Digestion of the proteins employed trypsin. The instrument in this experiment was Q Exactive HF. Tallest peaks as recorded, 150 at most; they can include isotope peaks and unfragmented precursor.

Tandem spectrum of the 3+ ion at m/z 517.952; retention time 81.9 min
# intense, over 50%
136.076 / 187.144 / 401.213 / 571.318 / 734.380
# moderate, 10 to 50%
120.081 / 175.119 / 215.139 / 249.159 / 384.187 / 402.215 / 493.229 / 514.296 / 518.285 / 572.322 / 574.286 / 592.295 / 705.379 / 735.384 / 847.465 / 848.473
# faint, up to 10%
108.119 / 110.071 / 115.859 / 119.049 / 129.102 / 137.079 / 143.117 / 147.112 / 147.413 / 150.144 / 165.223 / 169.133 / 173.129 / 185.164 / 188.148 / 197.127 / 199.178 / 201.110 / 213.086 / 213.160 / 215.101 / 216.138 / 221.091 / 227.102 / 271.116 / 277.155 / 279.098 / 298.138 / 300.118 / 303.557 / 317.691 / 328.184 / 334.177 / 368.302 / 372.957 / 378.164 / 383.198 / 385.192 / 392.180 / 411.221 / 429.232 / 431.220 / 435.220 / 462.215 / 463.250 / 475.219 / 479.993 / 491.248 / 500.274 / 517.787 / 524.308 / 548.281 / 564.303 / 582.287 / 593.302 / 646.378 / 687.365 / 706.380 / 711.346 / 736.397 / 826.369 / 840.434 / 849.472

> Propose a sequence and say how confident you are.
TLYDVILYGLPER - 0.99

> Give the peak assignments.
- 175.119: y1
- 401.213: y3
- 201.110: y3(2+)
- 514.296: y4
- 571.318: y5
- 734.380: y6
- 847.465: y7
- 215.139: b2
- 493.229: b4
- 592.295: b5
- 705.379: b6
- 384.187: y3-NH3
- 277.155: y5-H2O(2+)
- 197.127: b2-H2O
- 475.219: b4-H2O
- 574.286: b5-H2O
- 687.365: b6-H2O
- 187.144: a2
- 564.303: a5
- 185.164: internal VI-CO
- 213.160: internal VI
- 215.101: internal DV
- 221.091: internal YG
- 227.102: internal PE
- 279.098: internal YD
- 328.184: internal DVI
- 334.177: internal LYG
- 378.164: internal YDV
- 392.180: internal LYD
- 491.248: internal LYDV
- 136.076: Y immonium
- 137.079: Y immonium iso1
- 188.148: a2 iso1
- 385.192: y3-NH3 iso1
- 402.215: y3 iso1
- 572.322: y5 iso1
- 593.302: b5 iso1
- 706.380: b6 iso1
- 735.384: y6 iso1
- 848.473: y7 iso1
- 849.472: y7 iso2

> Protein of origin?
Iron-sulfur cluster assembly factor IBA57, mitochondrial (IBA57, E1BC94), residues 106 to 118.